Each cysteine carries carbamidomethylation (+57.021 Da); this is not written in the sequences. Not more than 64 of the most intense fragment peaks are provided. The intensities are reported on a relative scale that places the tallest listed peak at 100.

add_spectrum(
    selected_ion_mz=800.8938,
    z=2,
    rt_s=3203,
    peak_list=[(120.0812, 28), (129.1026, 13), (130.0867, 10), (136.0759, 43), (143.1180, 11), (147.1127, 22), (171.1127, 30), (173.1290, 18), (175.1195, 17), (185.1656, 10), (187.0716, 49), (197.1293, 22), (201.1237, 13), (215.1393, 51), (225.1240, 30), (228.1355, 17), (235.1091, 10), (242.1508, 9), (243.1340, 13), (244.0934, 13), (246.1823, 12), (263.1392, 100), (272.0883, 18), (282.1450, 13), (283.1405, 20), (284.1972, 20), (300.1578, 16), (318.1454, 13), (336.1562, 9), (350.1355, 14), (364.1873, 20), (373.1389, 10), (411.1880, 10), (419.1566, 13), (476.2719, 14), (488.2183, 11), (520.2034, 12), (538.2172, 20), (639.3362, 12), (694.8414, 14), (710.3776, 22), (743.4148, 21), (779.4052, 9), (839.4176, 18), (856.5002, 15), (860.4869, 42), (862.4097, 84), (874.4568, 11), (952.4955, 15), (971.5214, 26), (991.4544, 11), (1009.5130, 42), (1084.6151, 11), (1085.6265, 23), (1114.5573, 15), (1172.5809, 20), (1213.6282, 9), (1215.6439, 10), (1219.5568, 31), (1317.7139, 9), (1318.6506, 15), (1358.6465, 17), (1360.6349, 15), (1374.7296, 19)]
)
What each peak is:
129.1026	y1-H2O
130.0867	y1-NH3
136.0759	imm Y
147.1127	y1
215.1393	a2
225.1240	b2-H2O
243.1340	b2
246.1823	y2
282.1450	b3-H2O
300.1578	b3
318.1454	int. AYT-H2O
336.1562	int. AYT
350.1355	int. GEY
411.1880	b4-H2O
476.2719	y4
639.3362	y5
710.3776	y6
839.4176	y7
952.4955	y8
1009.5130	y9
1172.5809	y10
1358.6465	y12
Candidate: ELGEYGLEAYTEVK (0.99)
Theoretical neutral mass: 1599.7668 Da; Intensity explained: 33%; Backbone bonds with an ion: 11 of 13; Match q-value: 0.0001; Precursor neutral mass: 1599.773 Da; Order taken from the database: E1-L2, T11-E12
Probable co-eluting peptide: AVLVDLEPGTMDSVR [z=2] - b2 171.1127, y1 175.1195, b3 284.1972, y8 862.4097, y9 991.4544, y11 1219.5568

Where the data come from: Protease for the digest: trypsin. Fragment ions were generated by HCD.